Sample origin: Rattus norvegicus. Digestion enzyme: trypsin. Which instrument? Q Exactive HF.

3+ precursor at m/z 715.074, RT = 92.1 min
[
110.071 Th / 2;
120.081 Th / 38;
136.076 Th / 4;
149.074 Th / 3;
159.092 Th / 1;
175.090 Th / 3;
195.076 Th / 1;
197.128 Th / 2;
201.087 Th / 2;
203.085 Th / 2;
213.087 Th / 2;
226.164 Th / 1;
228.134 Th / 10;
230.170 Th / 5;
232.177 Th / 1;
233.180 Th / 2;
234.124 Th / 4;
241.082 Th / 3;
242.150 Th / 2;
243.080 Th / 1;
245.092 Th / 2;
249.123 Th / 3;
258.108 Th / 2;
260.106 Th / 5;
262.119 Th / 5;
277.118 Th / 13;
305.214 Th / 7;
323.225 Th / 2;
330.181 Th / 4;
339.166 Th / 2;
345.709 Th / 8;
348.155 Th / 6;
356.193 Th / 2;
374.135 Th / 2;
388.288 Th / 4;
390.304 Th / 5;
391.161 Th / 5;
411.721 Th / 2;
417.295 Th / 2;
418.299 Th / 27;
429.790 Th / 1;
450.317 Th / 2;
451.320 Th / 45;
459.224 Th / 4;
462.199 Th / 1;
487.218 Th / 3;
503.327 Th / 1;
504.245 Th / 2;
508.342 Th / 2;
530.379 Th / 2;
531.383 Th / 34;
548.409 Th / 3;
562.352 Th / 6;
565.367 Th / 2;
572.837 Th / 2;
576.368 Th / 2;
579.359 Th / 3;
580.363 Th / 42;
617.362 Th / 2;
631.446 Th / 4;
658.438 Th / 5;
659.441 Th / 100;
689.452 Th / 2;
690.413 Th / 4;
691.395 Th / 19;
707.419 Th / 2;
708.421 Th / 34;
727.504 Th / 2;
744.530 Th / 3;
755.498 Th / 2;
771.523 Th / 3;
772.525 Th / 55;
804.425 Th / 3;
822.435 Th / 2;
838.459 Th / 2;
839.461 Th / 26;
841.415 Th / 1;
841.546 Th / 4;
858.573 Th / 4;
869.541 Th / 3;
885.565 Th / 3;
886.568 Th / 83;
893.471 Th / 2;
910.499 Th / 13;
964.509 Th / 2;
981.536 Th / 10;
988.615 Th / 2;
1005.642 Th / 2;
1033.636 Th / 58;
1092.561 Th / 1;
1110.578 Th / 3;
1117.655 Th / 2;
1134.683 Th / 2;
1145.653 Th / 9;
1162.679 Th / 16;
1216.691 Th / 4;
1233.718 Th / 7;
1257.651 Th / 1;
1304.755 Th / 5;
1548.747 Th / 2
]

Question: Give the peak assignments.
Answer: y1 (451.32) | y1^2+ (226.16) | y2 (580.36) | y3 (708.42) | y4 (839.46) | y5 (910.50) | y6 (981.54) | y7 (1110.58) | y8 (1257.65) | b1 (418.30) | b2 (531.38) | b3 (659.44) | b4 (772.53) | b5 (886.57) | b6 (1033.64) | b7 (1162.68) | b8 (1233.72) | b9 (1304.76) | y2-18 (562.35) | y3-18 (690.41) | y3-17 (691.40) | y3-18^2+ (345.71) | y4-17 (822.44) | y4-17^2+ (411.72) | y5-17 (893.47) | y6-17 (964.51) | y7-18 (1092.56) | b4-17 (755.50) | b5-17 (869.54) | b7-17 (1145.65) | b8-17 (1216.69) | a1 (390.30) | a3 (631.45) | a4 (744.53) | a5 (858.57) | a6 (1005.64) | a7 (1134.68) | internal AM-28 (175.09) | internal EA (201.09) | internal AM (203.09) | internal LN (228.13) | internal NF-28 (234.12) | internal LQ (242.15) | internal FE-28 (249.12) | internal QE (258.11) | internal MQ (260.11) | internal NF (262.12) | internal FE (277.12) | internal FEA (348.16) | internal QLN (356.19) | internal NFE (391.16) | internal NFEA (462.20) | internal LNFE (504.25) | imm F (120.08) | tag ion (305.21)

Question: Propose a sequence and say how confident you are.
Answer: (tmtpro)-ILQLNFEAAMQEK(tmtpro) (prob. 99%)

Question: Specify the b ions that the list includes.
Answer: b1, b2, b3, b4, b5, b6, b7, b8 and b9.